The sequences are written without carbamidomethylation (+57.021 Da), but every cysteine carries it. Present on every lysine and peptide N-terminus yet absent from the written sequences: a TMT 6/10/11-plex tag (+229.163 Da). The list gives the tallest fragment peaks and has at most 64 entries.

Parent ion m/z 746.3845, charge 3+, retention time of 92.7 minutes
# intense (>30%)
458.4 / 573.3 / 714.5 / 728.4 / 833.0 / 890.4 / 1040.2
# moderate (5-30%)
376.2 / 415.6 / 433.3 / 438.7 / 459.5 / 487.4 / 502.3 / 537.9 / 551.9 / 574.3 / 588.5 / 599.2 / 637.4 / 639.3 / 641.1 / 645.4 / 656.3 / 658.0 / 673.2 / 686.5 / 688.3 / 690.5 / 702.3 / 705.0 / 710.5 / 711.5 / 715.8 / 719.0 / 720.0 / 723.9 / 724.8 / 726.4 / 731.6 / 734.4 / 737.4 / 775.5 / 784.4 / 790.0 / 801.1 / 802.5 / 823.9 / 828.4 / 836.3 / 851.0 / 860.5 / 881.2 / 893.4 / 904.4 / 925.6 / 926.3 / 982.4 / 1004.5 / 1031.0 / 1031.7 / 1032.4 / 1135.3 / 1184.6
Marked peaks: y4 at 458.4 | y5 +D at 573.3 | y6 +D at 688.3 | y12^2 at 690.5 | y17^2 at 904.4 | b4 at 588.5 | b5 +G at 645.4 | b6 +G at 702.3 | b8^2 +RD at 487.4 | b9^2 +E at 551.9 | b11^2 +GN at 637.4 | b12^2 +Y at 719.0 | b13^2 +L at 775.5 | b14^2 +D at 833.0 | b15^2 +D at 890.4 | b16^2 +A at 926.3 | b17^2 +L at 982.4 | y7-NH3 at 784.4 | y4 iso1 at 459.5 | y5 iso1 at 574.3
Sequences that fit:
1) SLSAGGRDEGNYLDDALVR (99%)
Modifications: only the fixed ones | Formula: C91[13C]4H154N27[15N]O34 | Mass error: +1.3 ppm | Intensity explained: 43% | Cleavages seen: 14 of 18 | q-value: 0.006 | Protein match: Annexin A4 (ANXA4, P09525) | Taxon: Homo sapiens | Cleavage: one end was not made by the enzyme

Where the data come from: Species of origin: Homo sapiens. Digestion protease: trypsin. The fragmentation method was CID, and the measurements were made on Orbitrap Fusion. Fragment m/z values are accurate only to about 0.5.